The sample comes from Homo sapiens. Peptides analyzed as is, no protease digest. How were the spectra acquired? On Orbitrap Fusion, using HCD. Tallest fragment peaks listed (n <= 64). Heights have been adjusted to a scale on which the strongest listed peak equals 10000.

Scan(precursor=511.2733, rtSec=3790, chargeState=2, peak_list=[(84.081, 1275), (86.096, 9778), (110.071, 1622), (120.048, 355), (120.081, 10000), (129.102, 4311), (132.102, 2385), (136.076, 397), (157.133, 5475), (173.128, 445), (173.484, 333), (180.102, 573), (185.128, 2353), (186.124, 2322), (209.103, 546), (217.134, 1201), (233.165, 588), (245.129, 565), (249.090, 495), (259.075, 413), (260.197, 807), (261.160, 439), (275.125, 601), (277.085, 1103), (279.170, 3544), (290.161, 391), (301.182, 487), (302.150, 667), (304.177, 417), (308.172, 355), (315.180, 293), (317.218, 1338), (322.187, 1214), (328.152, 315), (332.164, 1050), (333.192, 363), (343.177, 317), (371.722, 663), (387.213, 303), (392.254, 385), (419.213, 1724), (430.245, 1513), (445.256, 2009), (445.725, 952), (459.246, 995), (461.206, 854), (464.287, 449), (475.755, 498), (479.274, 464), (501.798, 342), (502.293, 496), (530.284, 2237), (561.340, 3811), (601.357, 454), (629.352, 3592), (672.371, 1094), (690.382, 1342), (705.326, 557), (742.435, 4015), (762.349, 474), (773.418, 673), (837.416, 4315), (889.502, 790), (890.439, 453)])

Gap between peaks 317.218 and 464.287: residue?
Subtraction gives 147.069, which matches the residue mass of phenylalanine (F) (147.068).

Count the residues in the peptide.
It has 9 residues.

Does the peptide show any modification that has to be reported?
Yes. Mods: oxidation on M3.

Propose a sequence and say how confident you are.
ALM(ox)EPFGKL [99%]

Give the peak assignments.
120.081 immonium F; 86.096 immonium L/I; 157.133 a2; 837.416 y7; 561.340 y5; 132.102 y1; 185.128 b2; 186.124 int. GK; 419.213 y7(2+); 430.245 int. PFGK; 690.382 y6; 317.218 y3; 84.081 immonium K-NH3; 217.134 int. PF-CO; 277.085 int. M(ox)E; 672.371 y6-H2O; 332.164 b3; 445.725 b8(2+); 461.206 b4; 260.197 y2; 773.418 y7-CH4SO; 302.150 int. PFG; 245.129 int. PF; 705.326 b6; 475.755 y8(2+); 249.090 int. M(ox)E-CO; 762.349 b7; 479.274 precursor-CH4SO(2+); 890.439 b8; 464.287 y4; 259.075 int. M(ox)E-H2O; 333.192 int. FGK; 387.213 y7-CH4SO(2+)

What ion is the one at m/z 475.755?
The annotation at m/z 475.755 is y8(2+), which stands for the last 8 residues (LMEPFGKL), charge 2+.

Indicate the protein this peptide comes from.
FAST kinase domain-containing protein 3, mitochondrial (FASTKD3, Q14CZ7), residues 410 to 418.

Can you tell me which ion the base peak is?
m/z 120.081 corresponds to immonium F, i.e. the immonium ion of phenylalanine.